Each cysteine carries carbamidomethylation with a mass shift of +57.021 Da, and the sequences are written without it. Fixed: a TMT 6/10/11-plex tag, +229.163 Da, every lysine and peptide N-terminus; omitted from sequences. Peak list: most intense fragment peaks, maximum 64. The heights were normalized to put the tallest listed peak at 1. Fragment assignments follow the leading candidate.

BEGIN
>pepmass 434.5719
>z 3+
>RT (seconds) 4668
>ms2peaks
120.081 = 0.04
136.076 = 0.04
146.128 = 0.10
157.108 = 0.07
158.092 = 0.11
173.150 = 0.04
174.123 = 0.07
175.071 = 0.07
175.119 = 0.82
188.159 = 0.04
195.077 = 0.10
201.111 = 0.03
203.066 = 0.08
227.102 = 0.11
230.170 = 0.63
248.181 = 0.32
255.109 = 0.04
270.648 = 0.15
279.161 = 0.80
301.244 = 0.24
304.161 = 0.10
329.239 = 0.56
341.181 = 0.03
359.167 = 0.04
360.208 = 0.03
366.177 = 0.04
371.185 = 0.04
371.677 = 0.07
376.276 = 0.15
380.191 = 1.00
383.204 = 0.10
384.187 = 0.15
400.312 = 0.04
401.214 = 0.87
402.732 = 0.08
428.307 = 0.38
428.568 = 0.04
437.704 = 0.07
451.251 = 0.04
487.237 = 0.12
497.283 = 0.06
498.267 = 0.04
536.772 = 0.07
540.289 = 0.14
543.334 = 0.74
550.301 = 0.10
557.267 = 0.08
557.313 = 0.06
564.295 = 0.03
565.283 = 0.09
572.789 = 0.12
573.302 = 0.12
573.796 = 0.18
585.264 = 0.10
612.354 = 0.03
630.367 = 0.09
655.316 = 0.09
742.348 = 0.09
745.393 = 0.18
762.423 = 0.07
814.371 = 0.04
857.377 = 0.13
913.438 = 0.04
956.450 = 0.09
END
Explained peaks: 157.108 = y1-H2O, 158.092 = y1-NH3, 175.071 = internal-DS-CO, 175.119 = y1, 201.111 = y3++, 203.066 = internal-DS, 227.102 = internal-PE, 230.170 = intact tag, 270.648 = y4-NH3++, 279.161 = y4++, 301.244 = a1, 304.161 = y2, 329.239 = b1, 359.167 = internal-SDR, 371.185 = y6-H2O++, 371.677 = y6-NH3++, 380.191 = y6++, 383.204 = y3-H2O, 384.187 = y3-NH3, 400.312 = a2, 401.214 = y3, 428.307 = b2, 428.568 = prec-H2O+++, 437.704 = y7++, 451.251 = b6++, 487.237 = y8++, 540.289 = y4-NH3, 543.334 = b3, 557.313 = y4, 564.295 = b8++, 612.354 = b4-H2O, 630.367 = b4, 655.316 = y5-NH3, 742.348 = y6-NH3, 745.393 = b5, 857.377 = y7-NH3, 956.450 = y8-NH3
Possible identities:
  VVDSDRPER - 99%
Mods: only the fixed ones; Molecular formula: C51[13C]4H93N16[15N]O19; Theoretical neutral mass: 1300.6938 Da; Error: +0.0 ppm; Bond coverage: 8 of 8; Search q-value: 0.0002; Protein match: Cadherin-13 (CDH13, P55290); Neutral mass: 1300.694 Da; Stretches of unproven order: none

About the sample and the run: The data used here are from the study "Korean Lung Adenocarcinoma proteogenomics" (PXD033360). The sample derives from Homo sapiens. Sample details: material: lung tissue; clinical group: never-smoker lung adenocarcinoma without EGFR or ALK alteration; extract: tryptic peptides, high-pH reversed-phase fraction, global proteome; fraction: 17. Peptides were produced with trypsin as the protease. Measured on Q Exactive (HCD).